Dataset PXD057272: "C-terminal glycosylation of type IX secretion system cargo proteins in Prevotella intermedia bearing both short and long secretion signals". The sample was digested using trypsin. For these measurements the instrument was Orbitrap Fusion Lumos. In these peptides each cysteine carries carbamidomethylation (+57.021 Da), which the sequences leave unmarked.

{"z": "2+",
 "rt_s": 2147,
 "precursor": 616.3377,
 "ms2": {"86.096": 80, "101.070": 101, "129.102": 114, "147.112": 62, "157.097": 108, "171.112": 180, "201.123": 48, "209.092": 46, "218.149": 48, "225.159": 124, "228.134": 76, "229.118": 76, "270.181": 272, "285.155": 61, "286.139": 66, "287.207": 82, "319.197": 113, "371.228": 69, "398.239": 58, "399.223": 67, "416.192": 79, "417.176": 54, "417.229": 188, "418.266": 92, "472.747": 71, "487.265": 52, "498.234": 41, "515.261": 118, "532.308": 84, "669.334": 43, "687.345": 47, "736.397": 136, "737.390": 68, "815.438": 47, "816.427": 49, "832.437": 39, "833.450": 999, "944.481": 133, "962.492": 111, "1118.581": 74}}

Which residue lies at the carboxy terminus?
K (lysine).

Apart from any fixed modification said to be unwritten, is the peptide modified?
Yes. What should be reported: deamidation on Q4.

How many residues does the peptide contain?
The peptide has 12 residues.

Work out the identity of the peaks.
147.11: y1+ | 218.15: y2+ | 319.20: y3+ | 418.27: y4+ | 532.31: y5+ | 736.40: y7+ | 833.45: y8+ | 417.23: y8++ | 962.49: y9+ | 1118.58: y11+ | 171.11: b2+ | 270.18: b3+ | 399.22: b4+ | 129.10: y1-H2O+ | 201.12: y2-NH3+ | 815.44: y8-H2O+ | 816.43: y8-NH3+ | 944.48: y9-H2O+ | 472.75: y9-H2O++ | 371.23: a4+ | 157.10: internal-GV | 229.12: internal-VQ[Deamidated] | 286.14: internal-GVQ[Deamidated] | 416.19: internal-PGFN | 515.26: internal-PGFNV | 86.10: imm(L/I)

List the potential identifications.
LGVQ[Deamidated]PGFNVTAK
Reliability: very high, 99%
Alternatives: nothing close

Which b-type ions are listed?
b2, b3 and b4.

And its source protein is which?
Outer membrane protein beta-barrel domain-containing protein (CTI18_09685, A0A2G8I6R5), residues 116 to 127 (shared; other genes: 9).

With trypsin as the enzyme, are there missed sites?
Zero.

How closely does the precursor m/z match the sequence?
0.0 ppm, based on a calculated m/z of 616.3377.